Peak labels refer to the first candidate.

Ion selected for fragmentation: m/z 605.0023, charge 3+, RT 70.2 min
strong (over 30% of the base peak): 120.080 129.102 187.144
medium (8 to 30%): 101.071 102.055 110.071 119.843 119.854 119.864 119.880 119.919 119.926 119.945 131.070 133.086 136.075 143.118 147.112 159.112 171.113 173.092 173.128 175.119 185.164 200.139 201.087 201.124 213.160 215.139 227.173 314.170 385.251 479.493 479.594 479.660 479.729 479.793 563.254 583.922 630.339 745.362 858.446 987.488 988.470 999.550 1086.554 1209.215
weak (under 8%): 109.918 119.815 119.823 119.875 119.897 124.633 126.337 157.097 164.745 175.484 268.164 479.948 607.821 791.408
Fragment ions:
187.144 → a2
215.139 → b2
987.488 → y8
1086.554 → y9
630.339 → y5
314.170 → internal-LAE
175.119 → y1
745.362 → y6
102.055 → Imm-E
385.251 → y3
858.446 → y7
791.408 → y14-NH3²⁺
607.821 → y10²⁺
268.164 → b3-H2O
Candidate: TLAEIAKVELDNMPLR [almost certain, 99%]
Modifications: none; Molecular formula: C79H137N21O25S; Matched intensity: 34%; Bonds covered: 9 of 15; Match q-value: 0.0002

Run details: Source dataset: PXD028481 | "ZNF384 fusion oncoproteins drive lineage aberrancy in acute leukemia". The sample analysed here came from Homo sapiens. Recorded for this sample: extract: RIME chromatin immunoprecipitation. Digestion enzyme: trypsin. Instrument and fragmentation method: Q Exactive, HCD.